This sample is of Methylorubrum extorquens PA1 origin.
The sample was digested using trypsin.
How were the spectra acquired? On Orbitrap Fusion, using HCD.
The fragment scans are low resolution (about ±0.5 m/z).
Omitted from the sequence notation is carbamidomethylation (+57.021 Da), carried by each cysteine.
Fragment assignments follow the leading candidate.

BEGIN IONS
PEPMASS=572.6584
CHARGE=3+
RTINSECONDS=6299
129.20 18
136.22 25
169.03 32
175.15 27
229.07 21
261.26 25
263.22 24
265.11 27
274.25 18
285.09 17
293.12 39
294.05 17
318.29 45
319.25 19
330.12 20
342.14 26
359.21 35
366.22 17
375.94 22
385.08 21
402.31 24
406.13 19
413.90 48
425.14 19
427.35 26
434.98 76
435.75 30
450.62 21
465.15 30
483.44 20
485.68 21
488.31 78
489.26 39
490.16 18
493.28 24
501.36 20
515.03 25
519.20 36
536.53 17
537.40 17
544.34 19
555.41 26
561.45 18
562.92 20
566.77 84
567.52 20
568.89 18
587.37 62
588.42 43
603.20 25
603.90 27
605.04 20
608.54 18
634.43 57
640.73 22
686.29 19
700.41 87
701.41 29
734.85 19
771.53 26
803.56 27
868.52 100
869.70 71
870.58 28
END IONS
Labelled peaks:
175.15  y1
359.21  y3
488.31  y4
587.37  y5
700.41  y6
771.53  y7
868.52  y8
434.98  y8 2+
293.12  b2
406.13  b3
519.20  b4
634.43  b5
265.11  a2
566.77  precursor-H2O 3+
701.41  y6 isotope
869.70  y8 isotope
Likeliest peptide: YEIIDITPALVEALR (confidence 0.99)
Precursor mass error: +1.6 ppm | Share of listed intensity explained: 43% | Bonds covered: 11 of 14 | Observed mass: 1714.953 Da | Order taken from the database: Y1-E2, I6-T7, A13-L14